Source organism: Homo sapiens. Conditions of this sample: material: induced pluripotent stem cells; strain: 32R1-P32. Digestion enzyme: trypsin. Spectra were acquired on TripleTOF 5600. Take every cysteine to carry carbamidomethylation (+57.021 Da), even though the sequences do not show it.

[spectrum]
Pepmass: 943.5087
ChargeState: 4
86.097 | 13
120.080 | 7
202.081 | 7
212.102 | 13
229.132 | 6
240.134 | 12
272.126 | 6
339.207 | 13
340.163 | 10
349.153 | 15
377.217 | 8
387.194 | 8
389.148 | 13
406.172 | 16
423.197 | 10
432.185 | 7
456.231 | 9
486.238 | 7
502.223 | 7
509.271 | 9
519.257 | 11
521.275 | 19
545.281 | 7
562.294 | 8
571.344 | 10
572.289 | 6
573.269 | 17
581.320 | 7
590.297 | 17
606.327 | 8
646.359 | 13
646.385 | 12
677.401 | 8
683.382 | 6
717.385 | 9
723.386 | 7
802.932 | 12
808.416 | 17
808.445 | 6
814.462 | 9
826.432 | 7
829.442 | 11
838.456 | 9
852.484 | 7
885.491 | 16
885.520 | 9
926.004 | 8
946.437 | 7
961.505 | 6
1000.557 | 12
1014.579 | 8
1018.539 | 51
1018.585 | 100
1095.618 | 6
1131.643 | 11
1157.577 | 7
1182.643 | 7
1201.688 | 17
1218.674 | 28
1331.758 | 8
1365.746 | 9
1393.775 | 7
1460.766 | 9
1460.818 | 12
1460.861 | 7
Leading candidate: NSFGLAPAAPLQVHAPLSPNQTVEISLPLSTVGSVMK, 0.90
Elemental formula: C169H276N44O51S
Monoisotopic mass: 3770.0077 Da
Explained intensity: 37%
Bonds covered: 13 of 36
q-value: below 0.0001
Protein: AP-1 complex subunit beta-1 (AP1B1, Q10567)
Taxon: Homo sapiens
Measured neutral mass: 3770.006 Da
Marked peaks: 377.217 y3, 521.275 y5, 808.416 y8, 1131.643 y11, 1218.674 y12, 1331.758 y13, 1460.818 y14, 1000.557 y19++, 202.081 b2, 349.153 b3, 406.172 b4, 519.257 b5, 590.297 b6, 389.148 b4-NH3, 502.223 b5-NH3, 572.289 b6-H2O, 573.269 b6-NH3, 926.004 b19-H2O++, 562.294 a6, 240.134 internal APA, 340.163 internal PNQ, 509.271 internal PLSPN, 86.097 imm L/I, 120.080 imm F